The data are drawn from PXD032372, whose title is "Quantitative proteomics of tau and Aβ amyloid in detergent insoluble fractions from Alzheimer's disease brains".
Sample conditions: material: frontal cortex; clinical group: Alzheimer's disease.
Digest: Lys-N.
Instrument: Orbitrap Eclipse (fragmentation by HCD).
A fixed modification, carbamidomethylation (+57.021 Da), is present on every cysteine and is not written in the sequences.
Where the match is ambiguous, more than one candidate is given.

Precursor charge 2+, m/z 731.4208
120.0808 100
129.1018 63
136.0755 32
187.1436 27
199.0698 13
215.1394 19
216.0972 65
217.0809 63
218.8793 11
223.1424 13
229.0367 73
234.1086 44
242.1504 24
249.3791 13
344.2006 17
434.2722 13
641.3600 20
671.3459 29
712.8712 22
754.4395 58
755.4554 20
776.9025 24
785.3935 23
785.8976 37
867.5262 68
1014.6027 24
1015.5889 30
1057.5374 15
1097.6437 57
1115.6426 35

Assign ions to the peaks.
y2 234.1086; b6 641.3600; b7 754.4395; b8 867.5262; b8++ 434.2722; b9 1014.6027; b10 1115.6426; y2-H2O 216.0972; y2-NH3 217.0809; b10-H2O 1097.6437; internal TI-CO 187.1436; internal TI 215.1394; internal IQ 242.1504; F immonium 120.0808

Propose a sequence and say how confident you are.
KGNLEVLLFTIQS - near certain

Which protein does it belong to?
Spectrin beta chain, erythrocytic (SPTB, P11277), residues 359 to 371 (shared; other genes: 2).

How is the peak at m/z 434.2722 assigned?
Assignment for m/z 434.2722: b8++, i.e. the first 8 residues (KGNLEVLL), charge 2+.

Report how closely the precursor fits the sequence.
That is an error of +2.2 ppm, since the calculated m/z is 731.4192.

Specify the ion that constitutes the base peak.
m/z 120.0808 is F immonium: the immonium ion of phenylalanine.